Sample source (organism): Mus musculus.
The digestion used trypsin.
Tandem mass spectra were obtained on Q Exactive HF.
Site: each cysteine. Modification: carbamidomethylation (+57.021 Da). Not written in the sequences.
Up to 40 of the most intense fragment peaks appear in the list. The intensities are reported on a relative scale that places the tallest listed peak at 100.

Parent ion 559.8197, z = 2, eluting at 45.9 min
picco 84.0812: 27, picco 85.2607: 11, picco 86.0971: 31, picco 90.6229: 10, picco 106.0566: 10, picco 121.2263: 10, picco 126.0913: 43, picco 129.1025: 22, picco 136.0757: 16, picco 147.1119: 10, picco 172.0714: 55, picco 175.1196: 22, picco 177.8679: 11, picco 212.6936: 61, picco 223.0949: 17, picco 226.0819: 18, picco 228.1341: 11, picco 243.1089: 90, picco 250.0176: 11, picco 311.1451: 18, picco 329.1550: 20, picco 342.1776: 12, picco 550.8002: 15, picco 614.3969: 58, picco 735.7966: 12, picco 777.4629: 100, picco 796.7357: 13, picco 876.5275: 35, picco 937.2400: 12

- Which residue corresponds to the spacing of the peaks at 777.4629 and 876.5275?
  A gap of 99.0646 fits valine (V), residue mass 99.0684.

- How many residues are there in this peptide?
  The peptide is 10 residues long.

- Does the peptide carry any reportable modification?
  Yes, the following: acetylation on K8.

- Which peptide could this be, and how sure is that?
  NGAVYGVK[+42.0106]IR [99%]

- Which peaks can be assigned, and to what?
  86.0971	L/I immonium
126.0913	K(ac)-NH3 immonium
136.0757	Y immonium
172.0714	b(2)
175.1196	y(1)
226.0819	b(3)-NH3
228.1341	int. GAV
243.1089	b(3)
342.1776	b(4)
614.3969	y(5)
777.4629	y(6)
876.5275	y(7)

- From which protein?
  Peroxisomal membrane protein 4 (Pxmp4, Q9JJW0), residues 35 to 44.

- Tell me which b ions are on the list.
  b2, b3 and b4.

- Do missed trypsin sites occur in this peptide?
  No, none.

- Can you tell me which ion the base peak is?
  The identity of the m/z 777.4629 peak is y(6): the last 6 residues (YGVKIR), charge 1+.